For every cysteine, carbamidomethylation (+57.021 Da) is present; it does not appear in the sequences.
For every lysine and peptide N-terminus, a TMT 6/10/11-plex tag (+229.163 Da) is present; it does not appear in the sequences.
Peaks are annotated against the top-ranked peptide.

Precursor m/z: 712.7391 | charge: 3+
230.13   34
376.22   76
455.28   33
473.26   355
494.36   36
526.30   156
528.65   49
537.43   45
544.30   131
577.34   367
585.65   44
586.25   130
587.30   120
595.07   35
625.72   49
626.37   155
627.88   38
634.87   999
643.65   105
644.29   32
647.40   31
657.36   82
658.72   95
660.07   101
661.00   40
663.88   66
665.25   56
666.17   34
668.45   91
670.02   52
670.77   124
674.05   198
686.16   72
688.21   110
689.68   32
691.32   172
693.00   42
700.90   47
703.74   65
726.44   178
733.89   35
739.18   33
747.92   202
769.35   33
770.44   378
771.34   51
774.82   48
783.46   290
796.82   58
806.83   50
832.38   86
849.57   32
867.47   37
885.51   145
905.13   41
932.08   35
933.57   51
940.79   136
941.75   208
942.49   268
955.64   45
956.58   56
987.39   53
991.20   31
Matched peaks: y1 376.22, y2 473.26, y3-18 526.30, y3 544.30, b6-98^2 577.34, b6^2 626.37, b7-98^2 634.87, y9^2 643.65, y4 657.36, b8-98^2 691.32, y11-98^2 726.44, b9-98^2 747.92, y5 770.44, y5+i 771.34, b10-98^2 783.46, b10^2 or b11-98^2 832.38, y6-18 867.47, y6 885.51
Shortlist:
  KPS[Phospho]REDDLLAPK, confident
PTMs: phosphorylation on S3 | Precursor error: -0.3 ppm | Explained intensity: 56% | Precursor neutral mass: 2135.195 Da | Stretches of unproven order: K1-S3, R4-D6

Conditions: Species of origin: Homo sapiens. The study asks how the liver proteome and phosphoproteome change when chronic hepatitis C is treated with direct-acting antivirals. Paired liver biopsies from 8 patients, taken before and immediately after treatment, were TMT-labelled and analysed for global proteins and phosphopeptides. Conditions of this sample: material: liver biopsy; clinical group: chronic hepatitis C virus infection; treatment: before and after direct-acting antiviral therapy mixed in TMT plex. Recorded on Orbitrap Fusion. Fragment masses are of low resolution, good to about 0.5 m/z.